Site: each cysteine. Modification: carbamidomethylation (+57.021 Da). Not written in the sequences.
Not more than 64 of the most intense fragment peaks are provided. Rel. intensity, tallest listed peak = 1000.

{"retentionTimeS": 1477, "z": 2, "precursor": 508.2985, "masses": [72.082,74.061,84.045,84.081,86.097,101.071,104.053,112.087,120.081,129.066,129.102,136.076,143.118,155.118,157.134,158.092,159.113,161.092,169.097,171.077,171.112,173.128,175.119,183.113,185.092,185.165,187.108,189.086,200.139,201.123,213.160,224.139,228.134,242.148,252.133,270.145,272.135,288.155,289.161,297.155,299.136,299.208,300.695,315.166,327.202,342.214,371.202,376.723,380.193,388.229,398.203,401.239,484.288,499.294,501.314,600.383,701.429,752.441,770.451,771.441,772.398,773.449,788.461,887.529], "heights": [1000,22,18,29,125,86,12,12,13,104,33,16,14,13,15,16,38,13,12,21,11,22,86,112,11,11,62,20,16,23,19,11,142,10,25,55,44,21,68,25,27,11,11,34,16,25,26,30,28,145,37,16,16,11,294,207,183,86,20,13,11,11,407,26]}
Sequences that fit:
- GAVSTVLVNR [99%]
Calculated mass: 1014.5822 Da | Precursor error: +0.2 ppm | Intensity explained: 90% | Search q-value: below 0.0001 | Protein match: Translation initiation factor IF-2 (infB, Q9AC25) | Position in protein: 696-705 | Taxon: Caulobacter vibrioides | Measured neutral mass: 1014.582 Da | Order not shown by the fragments: G1-A2
Ion assignments: imm V (72.08); imm T (74.06); imm L/I (86.10); a2 (101.07); imm R-NH3 (112.09); b2 (129.07); internal AV-CO (143.12); y1-NH3 (158.09); internal VS-CO (159.11); internal ST-CO (161.09); internal VS-H2O (169.10); internal ST-H2O (171.08); internal AV (171.11); internal TV-CO (173.13); y1 (175.12); internal TV-H2O (183.11); internal VL-CO (185.17); internal VS (187.11); internal ST (189.09); a3 (200.14); internal TV (201.12); internal VL (213.16); b3 (228.13); internal VST-H2O (270.15); y2-NH3 (272.14); internal VST (288.16); y2 (289.16); b4-H2O (297.16); y5^2 (300.70); b4 (315.17); internal LVN (327.20); y6-H2O^2 (342.21); y3-NH3 (371.20); y3 (388.23); b5-H2O (398.20); internal STVL (401.24); y4-NH3 (484.29); parent-H2O^2 (499.29); y4 (501.31); y5 (600.38); y6 (701.43); y7-H2O (770.45); y7-NH3 (771.44); y7 (788.46); y8 (887.53)

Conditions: Taxon: Caulobacter vibrioides. Experimental condition: strain: NA1000 derivative; material: cells; extract: anti-FLAG co-immunoprecipitation after formaldehyde crosslinking. The protease here was trypsin. Data were collected with HCD fragmentation on Q Exactive Plus.